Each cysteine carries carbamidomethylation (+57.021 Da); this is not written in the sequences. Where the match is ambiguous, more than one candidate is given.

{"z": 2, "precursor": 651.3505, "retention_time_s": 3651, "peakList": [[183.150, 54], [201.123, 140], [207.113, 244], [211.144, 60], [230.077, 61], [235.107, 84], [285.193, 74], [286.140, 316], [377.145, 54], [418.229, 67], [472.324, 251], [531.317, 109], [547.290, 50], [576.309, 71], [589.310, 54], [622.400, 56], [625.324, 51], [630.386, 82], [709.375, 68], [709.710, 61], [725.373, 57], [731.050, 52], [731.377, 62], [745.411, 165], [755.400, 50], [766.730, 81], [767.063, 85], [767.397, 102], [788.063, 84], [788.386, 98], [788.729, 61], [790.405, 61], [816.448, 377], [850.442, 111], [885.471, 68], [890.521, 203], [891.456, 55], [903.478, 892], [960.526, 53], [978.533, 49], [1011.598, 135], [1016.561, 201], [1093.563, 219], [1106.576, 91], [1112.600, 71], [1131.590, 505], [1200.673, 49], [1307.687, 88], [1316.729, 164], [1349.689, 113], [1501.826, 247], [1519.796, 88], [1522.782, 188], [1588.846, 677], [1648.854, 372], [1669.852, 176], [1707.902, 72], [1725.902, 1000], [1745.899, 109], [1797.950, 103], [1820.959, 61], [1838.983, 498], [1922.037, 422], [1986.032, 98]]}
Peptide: GIDLSADVLEAAK
Estimated confidence: 0.99
Formula: C56H96N14O21; Explained intensity: 28%; Backbone bonds with an ion: 8 of 12; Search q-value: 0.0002; Taxon: Candida albicans; Observed mass: 1300.686 Da; Stretches of unproven order: G1-I2, E10-K13
Fragment matches:
y2-NH3 201.12
b3 286.14
y4 418.23
y5 531.32
y6 630.39
y7 745.41
y8 816.45
y9-H2O 885.47
y9 903.48
y10 1016.56
y11 1131.59

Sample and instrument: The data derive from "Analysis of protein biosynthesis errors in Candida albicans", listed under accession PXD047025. Source organism: Candida albicans. The study develops mass spectrometry and bioinformatics pipelines to detect low-level amino acid misincorporation across the Candida albicans proteome. It compares a wild-type strain with an engineered strain that misincorporates leucine at high levels at CUG codons. Each lysate was split into 8 gel fractions, and the fractions were reinjected using exclusion lists. Conditions of this sample: strain: T0; genotype: wild type; material: cells; medium: YPD; time: exponential phase (OD 1.0-1.5). Digestion enzyme: trypsin. The data come from Q Exactive.